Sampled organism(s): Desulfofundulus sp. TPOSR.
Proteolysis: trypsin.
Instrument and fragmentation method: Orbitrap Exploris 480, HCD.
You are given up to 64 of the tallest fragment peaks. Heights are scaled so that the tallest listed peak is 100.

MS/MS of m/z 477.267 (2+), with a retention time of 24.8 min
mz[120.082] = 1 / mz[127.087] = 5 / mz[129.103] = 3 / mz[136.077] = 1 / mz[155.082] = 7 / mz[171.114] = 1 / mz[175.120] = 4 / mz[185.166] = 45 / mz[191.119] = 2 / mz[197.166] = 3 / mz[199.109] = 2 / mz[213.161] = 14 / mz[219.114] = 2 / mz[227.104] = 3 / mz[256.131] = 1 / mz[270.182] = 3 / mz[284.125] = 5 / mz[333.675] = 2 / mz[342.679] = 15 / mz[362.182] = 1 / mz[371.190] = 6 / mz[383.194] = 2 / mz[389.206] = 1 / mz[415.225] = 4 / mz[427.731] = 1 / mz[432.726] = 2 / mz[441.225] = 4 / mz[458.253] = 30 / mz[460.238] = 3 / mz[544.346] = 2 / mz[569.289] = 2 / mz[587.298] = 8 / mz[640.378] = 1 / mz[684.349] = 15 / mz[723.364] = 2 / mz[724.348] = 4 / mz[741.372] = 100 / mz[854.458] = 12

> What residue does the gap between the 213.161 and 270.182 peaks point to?
The observed gap, 57.021, agrees with the residue mass of glycine (G), 57.021.

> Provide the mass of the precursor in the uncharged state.
In daltons, 952.519, from (m/z − 1.00728) × 2.

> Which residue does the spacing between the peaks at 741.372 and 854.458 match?
The peaks are 113.086 apart, matching leucine or isoleucine (L/I) with residue mass 113.084.

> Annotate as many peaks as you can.
741.372 is y6+, 185.166 is a2+, 458.253 is y3+, 342.679 is y5++, 684.349 is y5+, 213.161 is b2+, 854.458 is y7+, 587.298 is y4+, 155.082 is int(GP), 371.190 is y6++, 284.125 is int(GPE), 127.087 is int(GP-CO), 175.120 is y1+, 441.225 is y3-NH3+, 724.348 is y6-NH3+, 227.104 is int(PE), 270.182 is b3+, 199.109 is int(PE-CO), 569.289 is y4-H2O+, 333.675 is y5-H2O++, 723.364 is y6-H2O+, 427.731 is y7++, 362.182 is y6-H2O++, 171.114 is int(LG)

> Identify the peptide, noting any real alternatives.
VLGPEPWR
Certainty: 99%